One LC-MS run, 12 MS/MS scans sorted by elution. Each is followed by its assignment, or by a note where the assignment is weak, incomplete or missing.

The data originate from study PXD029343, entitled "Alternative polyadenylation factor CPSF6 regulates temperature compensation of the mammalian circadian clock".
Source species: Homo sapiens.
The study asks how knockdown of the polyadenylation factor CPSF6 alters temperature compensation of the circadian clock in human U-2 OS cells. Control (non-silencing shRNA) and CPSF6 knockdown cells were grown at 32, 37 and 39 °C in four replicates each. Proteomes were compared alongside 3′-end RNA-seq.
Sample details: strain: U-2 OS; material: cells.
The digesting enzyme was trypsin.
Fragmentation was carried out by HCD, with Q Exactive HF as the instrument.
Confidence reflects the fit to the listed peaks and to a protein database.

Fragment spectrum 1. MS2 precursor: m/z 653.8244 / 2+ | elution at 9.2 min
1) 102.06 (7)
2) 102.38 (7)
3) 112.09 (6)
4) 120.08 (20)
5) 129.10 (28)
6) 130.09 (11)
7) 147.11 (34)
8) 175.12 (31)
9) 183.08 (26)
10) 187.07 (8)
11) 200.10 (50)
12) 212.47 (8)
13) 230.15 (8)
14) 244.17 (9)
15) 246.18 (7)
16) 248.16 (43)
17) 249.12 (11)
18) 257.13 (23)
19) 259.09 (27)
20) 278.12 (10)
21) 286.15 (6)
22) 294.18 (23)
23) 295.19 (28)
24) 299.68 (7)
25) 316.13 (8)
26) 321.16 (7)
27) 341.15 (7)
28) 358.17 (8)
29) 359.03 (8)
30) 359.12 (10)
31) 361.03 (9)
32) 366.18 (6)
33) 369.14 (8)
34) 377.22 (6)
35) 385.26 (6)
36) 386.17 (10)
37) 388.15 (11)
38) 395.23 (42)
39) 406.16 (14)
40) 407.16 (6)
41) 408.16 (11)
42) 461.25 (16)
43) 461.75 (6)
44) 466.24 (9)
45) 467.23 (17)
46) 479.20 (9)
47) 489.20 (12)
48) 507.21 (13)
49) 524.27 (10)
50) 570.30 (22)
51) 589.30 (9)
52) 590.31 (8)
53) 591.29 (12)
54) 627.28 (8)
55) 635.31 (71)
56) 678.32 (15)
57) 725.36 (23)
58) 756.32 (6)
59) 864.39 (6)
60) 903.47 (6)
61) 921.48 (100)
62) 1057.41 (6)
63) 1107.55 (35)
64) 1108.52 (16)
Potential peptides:
1. AQGEPVAGHESPK - high, 99%
From protein: Protein transport protein Sec31A (SEC31A, O94979)
Stretches of unproven order: A1-Q2, P5-V6, A7-S11
Peak assignments:
ion	m/z
immonium E	102.06
y1-H2O	129.10
y1-NH3	130.09
y1	147.11
b2-NH3	183.08
internal GE	187.07
b2	200.10
y2	244.17
b3	257.13
a4	358.17
b4-NH3	369.14
b4	386.17
internal PVAGHE	591.29
y7	725.36
y9-H2O	903.47
y9	921.48
y11	1107.55

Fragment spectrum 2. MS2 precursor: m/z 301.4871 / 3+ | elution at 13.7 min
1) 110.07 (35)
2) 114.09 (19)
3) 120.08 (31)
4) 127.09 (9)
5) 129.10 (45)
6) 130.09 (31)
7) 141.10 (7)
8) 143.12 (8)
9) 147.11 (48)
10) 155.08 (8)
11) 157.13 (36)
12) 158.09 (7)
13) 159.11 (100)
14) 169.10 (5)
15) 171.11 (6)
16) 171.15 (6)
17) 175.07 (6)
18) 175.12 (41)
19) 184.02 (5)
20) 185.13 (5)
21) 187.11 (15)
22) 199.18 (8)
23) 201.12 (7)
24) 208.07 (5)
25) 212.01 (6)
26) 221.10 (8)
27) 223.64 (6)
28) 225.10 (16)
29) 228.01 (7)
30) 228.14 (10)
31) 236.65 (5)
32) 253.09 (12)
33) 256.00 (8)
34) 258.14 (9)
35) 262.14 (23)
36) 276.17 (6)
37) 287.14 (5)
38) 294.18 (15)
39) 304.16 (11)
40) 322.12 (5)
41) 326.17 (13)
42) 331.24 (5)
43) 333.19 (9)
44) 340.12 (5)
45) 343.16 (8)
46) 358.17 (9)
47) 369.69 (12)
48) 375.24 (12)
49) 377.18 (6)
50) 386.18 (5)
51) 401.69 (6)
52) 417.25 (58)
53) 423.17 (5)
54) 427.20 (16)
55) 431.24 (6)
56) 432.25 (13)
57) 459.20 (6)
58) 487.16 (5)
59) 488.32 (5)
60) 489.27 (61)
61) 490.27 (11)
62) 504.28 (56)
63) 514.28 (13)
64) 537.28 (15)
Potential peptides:
1. LDHTNFR - low, 40%
2. YSFESIR picked at isotope +1 - very low, 30%
3. none of these - very low, 30%
Different peptides fit this precursor.
Peak assignments (first sequence):
ion	m/z
immonium H	110.07
immonium F	120.08
y1-NH3	158.09
y1	175.12
a2	201.12
y6-H2O^2+	386.18
y4	537.28

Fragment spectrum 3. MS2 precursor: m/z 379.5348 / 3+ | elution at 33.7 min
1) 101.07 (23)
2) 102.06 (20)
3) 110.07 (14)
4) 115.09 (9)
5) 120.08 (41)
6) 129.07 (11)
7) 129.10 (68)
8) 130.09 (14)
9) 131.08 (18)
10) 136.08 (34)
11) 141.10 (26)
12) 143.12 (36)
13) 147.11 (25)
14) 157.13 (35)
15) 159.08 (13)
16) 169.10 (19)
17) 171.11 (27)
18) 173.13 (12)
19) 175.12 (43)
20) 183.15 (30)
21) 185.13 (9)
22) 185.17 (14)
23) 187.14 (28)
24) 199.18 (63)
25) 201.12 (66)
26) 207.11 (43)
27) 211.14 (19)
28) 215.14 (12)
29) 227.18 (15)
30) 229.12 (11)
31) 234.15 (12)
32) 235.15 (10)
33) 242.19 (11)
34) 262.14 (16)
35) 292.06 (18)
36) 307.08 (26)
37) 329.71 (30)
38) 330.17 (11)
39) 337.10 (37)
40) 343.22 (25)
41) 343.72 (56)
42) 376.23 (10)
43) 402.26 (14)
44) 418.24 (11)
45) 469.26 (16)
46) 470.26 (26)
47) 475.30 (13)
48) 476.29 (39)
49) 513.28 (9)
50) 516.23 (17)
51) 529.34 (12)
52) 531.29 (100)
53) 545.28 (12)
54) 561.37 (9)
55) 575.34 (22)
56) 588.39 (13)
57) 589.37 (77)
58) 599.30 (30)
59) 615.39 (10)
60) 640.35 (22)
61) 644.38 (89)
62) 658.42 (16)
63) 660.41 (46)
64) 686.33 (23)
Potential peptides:
1. SFVYGSHLAR - low, 60%
2. GTERTVVMDK picked at isotope +1 - very low, 10%
3. none of these - very low, 30%
Different peptides fit this precursor.
Peak assignments (first sequence):
ion	m/z
immonium H	110.07
immonium F	120.08
immonium Y	136.08
y1	175.12
a2	207.11
y6	640.35

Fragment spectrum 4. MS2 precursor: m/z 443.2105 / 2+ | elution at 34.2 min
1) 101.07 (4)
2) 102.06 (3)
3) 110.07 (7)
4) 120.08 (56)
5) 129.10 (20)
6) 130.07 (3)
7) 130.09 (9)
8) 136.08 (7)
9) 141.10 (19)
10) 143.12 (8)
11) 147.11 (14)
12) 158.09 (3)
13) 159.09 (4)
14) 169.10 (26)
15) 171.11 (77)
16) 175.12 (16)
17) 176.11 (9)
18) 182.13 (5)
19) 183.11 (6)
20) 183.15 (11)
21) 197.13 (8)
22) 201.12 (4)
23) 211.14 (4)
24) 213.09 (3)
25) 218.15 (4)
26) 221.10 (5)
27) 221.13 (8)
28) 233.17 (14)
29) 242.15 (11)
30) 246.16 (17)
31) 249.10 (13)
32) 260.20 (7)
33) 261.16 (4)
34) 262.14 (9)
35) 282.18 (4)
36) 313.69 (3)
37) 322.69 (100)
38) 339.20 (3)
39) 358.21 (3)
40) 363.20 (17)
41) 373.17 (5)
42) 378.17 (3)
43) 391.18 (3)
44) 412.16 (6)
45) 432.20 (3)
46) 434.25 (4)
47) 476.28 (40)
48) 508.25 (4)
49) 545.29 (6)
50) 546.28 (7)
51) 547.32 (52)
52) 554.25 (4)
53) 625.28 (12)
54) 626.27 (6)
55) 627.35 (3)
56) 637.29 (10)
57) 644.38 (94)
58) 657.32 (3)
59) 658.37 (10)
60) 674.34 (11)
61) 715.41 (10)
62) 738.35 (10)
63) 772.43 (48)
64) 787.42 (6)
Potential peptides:
1. FTEFDAR - fairly high, 90%
Stretches of unproven order: T2-E3, F4-D5
Peak assignments:
ion	m/z
immonium E	102.06
immonium F	120.08
y1-NH3	158.09
y1	175.12
a2	221.13
y2	246.16
b3	378.17
y4	508.25
y6	738.35
Looks chimeric with: LGAPALTSR/2 at m/z 443.26, with b2 171.11, b3 242.15, b4 339.20, y3 363.20, y4 476.28, y5 547.32, y6 644.38, y7 715.41, y8 772.43

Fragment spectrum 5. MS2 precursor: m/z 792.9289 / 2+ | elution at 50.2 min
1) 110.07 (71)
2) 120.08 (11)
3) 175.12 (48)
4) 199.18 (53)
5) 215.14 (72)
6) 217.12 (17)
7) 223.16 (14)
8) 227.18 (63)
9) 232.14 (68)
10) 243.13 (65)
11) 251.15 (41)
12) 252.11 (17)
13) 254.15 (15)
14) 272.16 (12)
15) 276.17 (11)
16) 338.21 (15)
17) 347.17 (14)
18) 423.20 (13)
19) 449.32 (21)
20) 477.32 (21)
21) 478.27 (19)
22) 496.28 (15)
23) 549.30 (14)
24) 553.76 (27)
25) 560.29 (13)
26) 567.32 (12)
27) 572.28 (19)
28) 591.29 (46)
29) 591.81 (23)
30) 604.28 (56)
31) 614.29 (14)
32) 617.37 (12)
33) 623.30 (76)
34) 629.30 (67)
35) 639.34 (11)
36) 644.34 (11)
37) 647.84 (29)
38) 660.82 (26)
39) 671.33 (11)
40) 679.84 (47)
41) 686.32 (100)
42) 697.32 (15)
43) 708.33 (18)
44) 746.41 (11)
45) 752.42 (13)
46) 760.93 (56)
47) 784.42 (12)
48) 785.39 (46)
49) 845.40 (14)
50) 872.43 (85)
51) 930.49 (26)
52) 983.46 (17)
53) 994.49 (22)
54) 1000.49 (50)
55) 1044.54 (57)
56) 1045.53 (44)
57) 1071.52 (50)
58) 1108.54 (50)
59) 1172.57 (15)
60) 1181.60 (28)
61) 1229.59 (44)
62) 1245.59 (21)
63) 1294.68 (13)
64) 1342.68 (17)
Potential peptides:
1. IILHNTM[+15.9949]ESLLER - high, 99%
From protein: Synaptobrevin homolog YKT6 (YKT6, O15498)
Stretches of unproven order: T6-M7, S9-E12
Peak assignments:
ion	m/z
immonium H	110.07
y1	175.12
a2	199.18
b2	227.18
a4	449.32
b4	477.32
y10-H2O^2+	614.29
y5	617.37
y10^2+	623.30
y11-CH4SO^2+	647.84
y11-NH3^2+	671.33
y11^2+	679.84
y6	746.41
precursor-CH4SO^2+	760.93
y8-CH4SO	930.49
y8	994.49
y9-CH4SO	1044.54
y9	1108.54
y10-CH4SO	1181.60
y10	1245.59
y11-CH4SO	1294.68

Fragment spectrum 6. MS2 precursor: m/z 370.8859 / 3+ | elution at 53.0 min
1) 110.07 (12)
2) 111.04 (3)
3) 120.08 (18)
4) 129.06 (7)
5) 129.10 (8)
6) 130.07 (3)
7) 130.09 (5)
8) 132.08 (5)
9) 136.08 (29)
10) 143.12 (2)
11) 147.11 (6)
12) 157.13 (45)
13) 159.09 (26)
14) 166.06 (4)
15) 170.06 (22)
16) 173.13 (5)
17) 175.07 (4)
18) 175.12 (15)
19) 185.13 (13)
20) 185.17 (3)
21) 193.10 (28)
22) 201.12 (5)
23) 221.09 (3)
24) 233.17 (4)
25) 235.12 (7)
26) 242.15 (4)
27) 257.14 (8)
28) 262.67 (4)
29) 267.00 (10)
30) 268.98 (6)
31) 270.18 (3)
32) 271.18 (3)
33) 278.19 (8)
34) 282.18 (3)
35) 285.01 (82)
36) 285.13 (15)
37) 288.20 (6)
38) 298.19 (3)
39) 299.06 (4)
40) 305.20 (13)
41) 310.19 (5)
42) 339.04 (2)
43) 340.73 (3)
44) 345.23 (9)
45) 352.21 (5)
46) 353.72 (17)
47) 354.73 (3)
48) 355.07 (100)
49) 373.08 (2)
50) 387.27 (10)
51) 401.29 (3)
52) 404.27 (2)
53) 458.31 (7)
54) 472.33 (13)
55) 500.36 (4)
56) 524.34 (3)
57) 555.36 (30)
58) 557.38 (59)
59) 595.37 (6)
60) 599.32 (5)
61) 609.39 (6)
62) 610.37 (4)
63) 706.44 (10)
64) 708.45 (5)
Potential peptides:
1. DSTVLAHVLR - fairly high, 90%
From protein: Cytoplasmic tRNA 2-thiolation protein 1 (CTU1, Q7Z7A3)
Stretches of unproven order: D1-T3
Peak assignments:
ion	m/z
immonium H	110.07
a2	175.07
y1	175.12
y4^2+	262.67
y2-NH3	271.18
y2	288.20
y5^2+	298.19
y6^2+	354.73
y3	387.27
y7^2+	404.27
y4	524.34
y5	595.37
y6	708.45

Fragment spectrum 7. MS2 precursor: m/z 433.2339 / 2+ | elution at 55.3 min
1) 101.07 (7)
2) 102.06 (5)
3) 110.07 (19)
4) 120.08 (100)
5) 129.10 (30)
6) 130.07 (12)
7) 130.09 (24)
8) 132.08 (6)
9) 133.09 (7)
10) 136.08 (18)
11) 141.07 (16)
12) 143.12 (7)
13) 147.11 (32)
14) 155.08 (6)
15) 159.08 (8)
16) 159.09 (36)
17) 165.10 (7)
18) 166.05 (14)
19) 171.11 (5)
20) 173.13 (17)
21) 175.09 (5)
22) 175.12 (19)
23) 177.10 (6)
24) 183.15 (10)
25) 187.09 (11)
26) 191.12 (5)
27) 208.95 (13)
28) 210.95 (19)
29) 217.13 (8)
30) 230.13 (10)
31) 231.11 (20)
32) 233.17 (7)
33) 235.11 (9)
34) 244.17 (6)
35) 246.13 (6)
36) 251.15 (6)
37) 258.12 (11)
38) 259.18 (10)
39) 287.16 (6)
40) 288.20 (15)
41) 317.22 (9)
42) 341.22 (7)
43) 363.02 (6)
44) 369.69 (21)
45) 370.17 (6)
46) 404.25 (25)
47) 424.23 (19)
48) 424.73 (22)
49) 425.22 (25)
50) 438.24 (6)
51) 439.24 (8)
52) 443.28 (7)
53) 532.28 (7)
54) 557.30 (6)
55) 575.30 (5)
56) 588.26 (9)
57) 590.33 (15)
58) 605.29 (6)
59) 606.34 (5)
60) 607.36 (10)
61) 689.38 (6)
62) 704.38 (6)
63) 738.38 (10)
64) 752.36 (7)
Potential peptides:
1. QFWSGLK - fairly high, 95%
From protein: Intron Large complex component GCFC2 (GCFC2, P16383)
Stretches of unproven order: Q1-F2, G5-L6
Peak assignments:
ion	m/z
a1	101.07
immonium F	120.08
y1-H2O	129.10
y1-NH3	130.09
y1	147.11
immonium W	159.09
b2-H2O	258.12
y5-NH3^2+	287.16
y3	317.22
y4	404.25
precursor-H2O^2+	424.23
b5-H2O	588.26
y5	590.33

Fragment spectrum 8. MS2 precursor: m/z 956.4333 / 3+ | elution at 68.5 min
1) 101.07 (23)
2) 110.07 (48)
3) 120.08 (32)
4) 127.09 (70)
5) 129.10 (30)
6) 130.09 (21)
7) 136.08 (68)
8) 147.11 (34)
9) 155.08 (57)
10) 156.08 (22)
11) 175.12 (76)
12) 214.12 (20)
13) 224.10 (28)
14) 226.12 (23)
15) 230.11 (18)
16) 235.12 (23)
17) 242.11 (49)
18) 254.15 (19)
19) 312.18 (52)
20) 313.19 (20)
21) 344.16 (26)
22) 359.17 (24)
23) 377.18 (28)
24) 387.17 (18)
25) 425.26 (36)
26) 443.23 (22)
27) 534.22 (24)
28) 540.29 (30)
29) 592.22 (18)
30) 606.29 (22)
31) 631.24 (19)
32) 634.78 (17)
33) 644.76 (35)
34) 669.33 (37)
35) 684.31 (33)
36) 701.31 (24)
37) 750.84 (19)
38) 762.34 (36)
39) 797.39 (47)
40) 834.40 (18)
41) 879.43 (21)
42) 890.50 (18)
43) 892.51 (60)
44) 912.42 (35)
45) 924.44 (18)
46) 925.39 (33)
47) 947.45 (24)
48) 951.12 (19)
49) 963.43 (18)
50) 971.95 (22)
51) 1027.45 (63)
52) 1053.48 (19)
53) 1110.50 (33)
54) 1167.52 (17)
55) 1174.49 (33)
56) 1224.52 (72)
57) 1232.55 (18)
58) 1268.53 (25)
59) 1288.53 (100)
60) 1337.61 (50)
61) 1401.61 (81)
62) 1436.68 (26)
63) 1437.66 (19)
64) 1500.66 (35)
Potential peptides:
1. GPSYEDLYTQNVVINM[+15.9949]DDQEDLHR - high, 99%
From protein: General transcription factor IIE subunit 1 (GTF2E1, P29083)
Stretches of unproven order: G1-P2, Y4-E5, D6-L7, T9-N11
Peak assignments:
ion	m/z
immonium Q	101.07
immonium H	110.07
a2	127.09
immonium Y	136.08
b2	155.08
y1	175.12
a3	214.12
b3-H2O	224.10
internal TQ	230.11
b3	242.11
y2	312.18
internal NVV	313.19
internal TQN	344.16
b4-H2O	387.17
y3	425.26
internal TQNV	443.23
b5	534.22
y4	540.29
internal PSYED	592.22
b6-H2O	631.24
y10^2+	644.76
y5	669.33
y11^2+	701.31
y12^2+	750.84
b7	762.34
y6	797.39
y7	912.42
b8	925.39
y16-NH3^2+	963.43
y16^2+	971.95
y8	1027.45
y17^2+	1053.48
y19^2+	1167.52
y9	1174.49
y10-CH4SO	1224.52
b11	1268.53
y10	1288.53
y11-CH4SO	1337.61
y11	1401.61
y12-CH4SO	1436.68
y12	1500.66

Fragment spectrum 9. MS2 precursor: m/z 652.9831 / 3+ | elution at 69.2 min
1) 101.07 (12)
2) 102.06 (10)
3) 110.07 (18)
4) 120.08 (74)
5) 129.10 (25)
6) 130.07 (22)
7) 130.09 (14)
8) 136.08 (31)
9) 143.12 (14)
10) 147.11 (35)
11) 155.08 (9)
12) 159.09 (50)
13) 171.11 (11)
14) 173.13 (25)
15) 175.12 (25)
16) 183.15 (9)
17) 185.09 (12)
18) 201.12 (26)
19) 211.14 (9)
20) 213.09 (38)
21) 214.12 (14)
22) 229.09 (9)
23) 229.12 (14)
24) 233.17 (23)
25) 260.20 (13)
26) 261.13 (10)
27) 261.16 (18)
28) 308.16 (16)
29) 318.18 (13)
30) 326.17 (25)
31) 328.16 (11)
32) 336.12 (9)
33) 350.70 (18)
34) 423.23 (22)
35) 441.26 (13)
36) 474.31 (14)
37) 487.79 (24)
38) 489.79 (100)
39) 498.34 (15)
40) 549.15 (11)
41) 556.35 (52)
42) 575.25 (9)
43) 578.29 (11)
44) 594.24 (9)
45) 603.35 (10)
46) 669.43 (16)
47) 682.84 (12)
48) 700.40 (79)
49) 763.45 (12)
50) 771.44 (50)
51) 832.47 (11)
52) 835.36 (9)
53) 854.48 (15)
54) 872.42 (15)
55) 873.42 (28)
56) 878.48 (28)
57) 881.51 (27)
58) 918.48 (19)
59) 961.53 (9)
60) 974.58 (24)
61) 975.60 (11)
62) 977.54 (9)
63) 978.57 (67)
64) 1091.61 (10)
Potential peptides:
1. STM[+15.9949]VGTPYWM[+15.9949]APEVVTR - high, 99%
Stretches of unproven order: S1-M3, V4-T6, P7-W9, V14-T16
Peak assignments:
ion	m/z
immonium E	102.06
immonium Y	136.08
immonium W	159.09
y1	175.12
internal PEV-H2O	308.16
internal PEV	326.17
b3	336.12
y6^2+	350.70
y4	474.31
b6-H2O	575.25
internal PYWM[+15.9949]	594.24
y5	603.35
y11^2+	682.84
y6	700.40
y7	771.44
b8-H2O	835.36
y8	918.48

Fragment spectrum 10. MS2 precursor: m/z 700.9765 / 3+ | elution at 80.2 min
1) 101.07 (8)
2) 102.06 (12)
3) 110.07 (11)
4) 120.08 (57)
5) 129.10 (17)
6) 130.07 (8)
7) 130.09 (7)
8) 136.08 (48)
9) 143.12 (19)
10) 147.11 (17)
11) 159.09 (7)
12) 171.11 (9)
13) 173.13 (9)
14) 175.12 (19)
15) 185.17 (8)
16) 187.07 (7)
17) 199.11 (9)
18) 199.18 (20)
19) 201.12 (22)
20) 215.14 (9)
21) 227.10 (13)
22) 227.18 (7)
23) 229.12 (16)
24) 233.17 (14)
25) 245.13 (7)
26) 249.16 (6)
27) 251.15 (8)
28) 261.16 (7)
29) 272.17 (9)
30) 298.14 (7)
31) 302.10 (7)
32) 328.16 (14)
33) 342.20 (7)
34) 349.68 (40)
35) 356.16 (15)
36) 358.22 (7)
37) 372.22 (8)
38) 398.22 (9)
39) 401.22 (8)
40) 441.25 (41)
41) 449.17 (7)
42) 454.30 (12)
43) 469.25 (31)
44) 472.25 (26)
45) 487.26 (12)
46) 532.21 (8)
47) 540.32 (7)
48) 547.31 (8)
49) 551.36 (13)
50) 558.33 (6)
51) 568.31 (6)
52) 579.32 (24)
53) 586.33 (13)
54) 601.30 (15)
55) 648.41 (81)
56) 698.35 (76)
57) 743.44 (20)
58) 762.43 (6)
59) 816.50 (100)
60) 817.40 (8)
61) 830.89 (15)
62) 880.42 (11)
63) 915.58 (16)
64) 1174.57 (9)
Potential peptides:
1. EDGTFYEFGEDIPEAPER - fairly high, 90%
From protein: Asparagine--tRNA ligase, cytoplasmic (NARS1, O43776)
Stretches of unproven order: E1-G3, T4-I12, P16-E17
Peak assignments:
ion	m/z
a1	102.06
immonium F	120.08
immonium Y	136.08
y1	175.12
internal PEA	298.14
b3	302.10
y6^2+	349.68
y3	401.22
internal FGED	449.17
y4	472.25
b5-H2O	532.21
y5	601.30
y6	698.35
Looks chimeric with: EPFLVPAPPPPLK/2 at m/z 701.42, with y1 147.11, b2 227.10, y4 454.30, b4 487.26, y5 551.36, y6 648.41, y8 816.50

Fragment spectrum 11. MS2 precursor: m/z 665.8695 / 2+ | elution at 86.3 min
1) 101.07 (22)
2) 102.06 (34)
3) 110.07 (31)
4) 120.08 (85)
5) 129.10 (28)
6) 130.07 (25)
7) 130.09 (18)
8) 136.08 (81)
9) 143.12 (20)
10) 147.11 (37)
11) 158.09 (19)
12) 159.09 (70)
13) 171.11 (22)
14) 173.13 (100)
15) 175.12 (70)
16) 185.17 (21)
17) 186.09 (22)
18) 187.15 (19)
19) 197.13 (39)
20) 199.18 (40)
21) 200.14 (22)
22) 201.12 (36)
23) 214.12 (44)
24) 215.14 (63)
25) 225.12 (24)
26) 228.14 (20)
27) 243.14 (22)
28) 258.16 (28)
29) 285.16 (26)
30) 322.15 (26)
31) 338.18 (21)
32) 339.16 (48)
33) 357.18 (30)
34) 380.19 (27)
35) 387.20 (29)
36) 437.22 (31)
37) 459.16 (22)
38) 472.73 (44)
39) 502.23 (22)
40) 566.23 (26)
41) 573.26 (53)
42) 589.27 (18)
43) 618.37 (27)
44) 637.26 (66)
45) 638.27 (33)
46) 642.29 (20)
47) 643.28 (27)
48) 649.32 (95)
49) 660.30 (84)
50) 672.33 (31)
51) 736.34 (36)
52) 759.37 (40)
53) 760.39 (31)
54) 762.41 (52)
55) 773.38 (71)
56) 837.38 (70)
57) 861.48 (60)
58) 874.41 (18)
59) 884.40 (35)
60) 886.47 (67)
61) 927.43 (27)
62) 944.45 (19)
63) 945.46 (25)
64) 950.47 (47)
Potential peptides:
1. ELNIVLPEFEK - high, 99%
From protein: Centromere protein U (CENPU, Q71F23)
Stretches of unproven order: E1-L2, P7-E10
Peak assignments:
ion	m/z
a1	102.06
immonium F	120.08
y1-H2O	129.10
y1-NH3	130.09
y1	147.11
a2	215.14
b2-H2O	225.12
b2	243.14
b3-H2O	339.16
b3	357.18
y5	649.32
y6	762.41
y7	861.48
Looks chimeric with: QM[+15.9949]AEIAVNAVLTVADM[+15.9949]ER/3 at m/z 665.00, with y1 175.12, b5 589.27, y5 637.26, b6 660.30, y6 736.34, b7 759.37, y7 837.38, b9 944.45, y8 950.47

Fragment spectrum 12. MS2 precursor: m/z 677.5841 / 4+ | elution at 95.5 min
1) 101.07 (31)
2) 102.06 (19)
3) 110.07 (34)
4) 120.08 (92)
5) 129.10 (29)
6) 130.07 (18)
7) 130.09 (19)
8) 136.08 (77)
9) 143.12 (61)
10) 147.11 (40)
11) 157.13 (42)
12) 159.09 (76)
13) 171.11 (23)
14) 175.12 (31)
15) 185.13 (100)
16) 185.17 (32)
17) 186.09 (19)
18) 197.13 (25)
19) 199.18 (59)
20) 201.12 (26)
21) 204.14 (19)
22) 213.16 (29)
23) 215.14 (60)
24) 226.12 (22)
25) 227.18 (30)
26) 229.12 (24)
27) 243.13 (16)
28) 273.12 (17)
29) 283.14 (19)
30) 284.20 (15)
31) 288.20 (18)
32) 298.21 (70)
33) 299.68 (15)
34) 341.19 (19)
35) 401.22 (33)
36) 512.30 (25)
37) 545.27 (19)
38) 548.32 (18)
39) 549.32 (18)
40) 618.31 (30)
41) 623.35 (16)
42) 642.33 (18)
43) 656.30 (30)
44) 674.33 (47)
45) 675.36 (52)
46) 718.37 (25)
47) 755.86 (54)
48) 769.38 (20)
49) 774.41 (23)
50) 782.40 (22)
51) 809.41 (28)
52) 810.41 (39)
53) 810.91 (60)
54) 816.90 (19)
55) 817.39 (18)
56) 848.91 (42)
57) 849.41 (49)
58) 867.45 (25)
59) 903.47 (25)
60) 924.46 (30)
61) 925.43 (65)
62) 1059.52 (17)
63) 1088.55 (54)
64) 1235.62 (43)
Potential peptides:
1. ELPQGTSGQLWYYGEHLFM[+15.9949]LHGK - fairly high, 90%
From protein: Nucleolar protein 11 (NOL11, Q9H8H0)
Stretches of unproven order: E1-L2, P3-L10, Y13-L20
Peak assignments:
ion	m/z
immonium Q	101.07
a1	102.06
immonium H	110.07
immonium F	120.08
y1-H2O	129.10
y1-NH3	130.09
immonium Y	136.08
y1	147.11
immonium W	159.09
y2	204.14
a2	215.14
b2	243.13
internal SGQ	273.12
internal PQG	283.14
y3	341.19
y11-CH4SO^2+	642.33
y11^2+	674.33
y12^2+	755.86
y13-CH4SO^2+	816.90
y13^2+	848.91
y13^2+ 13C	849.41
Looks chimeric with: LALIGQSLFGQEVYSHLR/3 at m/z 677.71, with y1 175.12, b2 185.13, y2 288.20, b3 298.21, y4 512.30, y5 675.36, y7 903.47, y9 1088.55, y10 1235.62